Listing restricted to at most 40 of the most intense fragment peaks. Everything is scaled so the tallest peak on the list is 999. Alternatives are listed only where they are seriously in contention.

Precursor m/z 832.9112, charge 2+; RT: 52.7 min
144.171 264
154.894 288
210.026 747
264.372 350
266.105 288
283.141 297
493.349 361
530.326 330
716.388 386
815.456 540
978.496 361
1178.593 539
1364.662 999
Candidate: NSVGEEAYVADELLR
Conf.: probable
Modifications: none
Formula: C71H113N19O27
Precursor mass error: +1.5 ppm
Backbone bonds with an ion: 5 of 14
Order not fixed by the main ion series: N1-V3, G4-E5, E6-Y8, A10-D11, E12-R15
Peaks accounted for:
1364.662,y12
815.456,y7
1178.593,y10
716.388,y6
530.326,y4
283.141,b3-H2O

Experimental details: The proteins had been digested by trypsin. Which instrument and fragmentation? Q Exactive and HCD.